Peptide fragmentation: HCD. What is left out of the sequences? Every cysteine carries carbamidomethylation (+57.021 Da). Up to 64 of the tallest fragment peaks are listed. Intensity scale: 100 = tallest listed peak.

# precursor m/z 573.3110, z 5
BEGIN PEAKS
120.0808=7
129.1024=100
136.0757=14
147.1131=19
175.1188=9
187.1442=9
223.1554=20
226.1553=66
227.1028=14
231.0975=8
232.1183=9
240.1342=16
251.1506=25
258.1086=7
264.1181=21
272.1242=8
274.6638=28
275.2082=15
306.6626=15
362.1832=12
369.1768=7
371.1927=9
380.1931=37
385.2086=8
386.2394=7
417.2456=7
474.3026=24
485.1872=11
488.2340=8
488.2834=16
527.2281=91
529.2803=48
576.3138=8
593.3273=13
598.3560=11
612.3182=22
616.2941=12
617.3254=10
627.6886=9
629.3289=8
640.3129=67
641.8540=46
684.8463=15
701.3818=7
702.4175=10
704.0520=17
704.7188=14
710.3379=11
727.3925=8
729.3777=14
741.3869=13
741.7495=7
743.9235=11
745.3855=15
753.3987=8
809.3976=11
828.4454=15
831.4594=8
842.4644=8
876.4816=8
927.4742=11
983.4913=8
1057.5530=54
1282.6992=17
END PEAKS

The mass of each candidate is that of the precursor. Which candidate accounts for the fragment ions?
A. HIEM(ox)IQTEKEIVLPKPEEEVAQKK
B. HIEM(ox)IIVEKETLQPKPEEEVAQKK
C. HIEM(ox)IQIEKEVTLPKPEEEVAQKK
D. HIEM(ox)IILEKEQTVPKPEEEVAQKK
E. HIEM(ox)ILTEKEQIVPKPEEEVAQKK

E, sequence HIEM(ox)ILTEKEQIVPKPEEEVAQKK. b and y ion matches: 18 for A, 19 for B, 17 for C, 20 for D and 23 for E.

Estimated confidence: very high
Annotated peaks:
y1-H2O 129.1024
b4 527.2281
b5 640.3129
int. PK 226.1553
y9 1057.5530
y9++ 529.2803
y11++ 641.8540
b3 380.1931
b2 251.1506
y4 474.3026
a5 612.3182
b4++ 264.1181
a2 223.1554
y1 147.1131
y11 1282.6992
y18+++ 704.0520
y21+++ 828.4454
b11++ 684.8463
y2 275.2082
int. PE 227.1028
y10++ 593.3273
b12++ 741.3869
b3-H2O 362.1832
int. PEEE 485.1872
int. PKPEEE 710.3379
y6 702.4175
int. EQI 371.1927
y15++ 876.4816
b6 753.3987
b8 983.4913
int. TEKE 488.2340
int. TE 231.0975
y7 831.4594
b5-CH4SO 576.3138
y19+++ 741.7495
int. EQ 258.1086
y3-NH3 386.2394